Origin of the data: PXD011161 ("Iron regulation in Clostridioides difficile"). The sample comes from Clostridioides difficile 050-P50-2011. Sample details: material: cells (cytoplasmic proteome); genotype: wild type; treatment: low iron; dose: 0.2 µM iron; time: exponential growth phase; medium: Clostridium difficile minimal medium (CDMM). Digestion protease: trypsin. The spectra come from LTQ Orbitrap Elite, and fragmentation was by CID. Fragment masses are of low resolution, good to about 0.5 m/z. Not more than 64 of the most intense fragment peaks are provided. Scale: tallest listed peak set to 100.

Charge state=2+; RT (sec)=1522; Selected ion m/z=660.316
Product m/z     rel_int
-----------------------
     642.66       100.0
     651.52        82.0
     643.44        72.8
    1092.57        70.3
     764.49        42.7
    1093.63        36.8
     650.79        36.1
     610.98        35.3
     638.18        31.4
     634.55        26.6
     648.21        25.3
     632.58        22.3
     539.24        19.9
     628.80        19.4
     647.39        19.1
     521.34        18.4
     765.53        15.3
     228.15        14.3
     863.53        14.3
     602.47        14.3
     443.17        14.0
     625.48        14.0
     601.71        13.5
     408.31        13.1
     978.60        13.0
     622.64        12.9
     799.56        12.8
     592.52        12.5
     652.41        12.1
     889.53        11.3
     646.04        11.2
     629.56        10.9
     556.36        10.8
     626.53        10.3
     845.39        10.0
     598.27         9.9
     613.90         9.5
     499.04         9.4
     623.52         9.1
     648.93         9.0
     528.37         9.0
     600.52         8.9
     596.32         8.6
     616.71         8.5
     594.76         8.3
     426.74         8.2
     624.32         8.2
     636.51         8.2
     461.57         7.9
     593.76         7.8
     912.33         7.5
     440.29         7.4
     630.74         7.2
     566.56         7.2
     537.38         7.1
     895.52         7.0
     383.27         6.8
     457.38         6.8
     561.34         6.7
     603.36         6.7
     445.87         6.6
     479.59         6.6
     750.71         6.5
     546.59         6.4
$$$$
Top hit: VQNDVNEIM[Oxidation]NK, secure
Elemental formula: C53H90N16O21S | Theoretical neutral mass: 1318.6187 Da | Matched intensity: 38% | Order not fixed by the main ion series: N6-E7, M9-K11
Explained peaks:
228.15,b2
408.31,y3
440.29,b4-NH3
457.38,b4
521.34,y4
528.37,a5
539.24,b5-NH3
556.36,b5
610.98,y10^2
651.52,precursor-H2O^2
764.49,y6
765.53,y6 13C
799.56,b7
863.53,y7
895.52,b8-NH3
978.60,y8
1092.57,y9
1093.63,y9 13C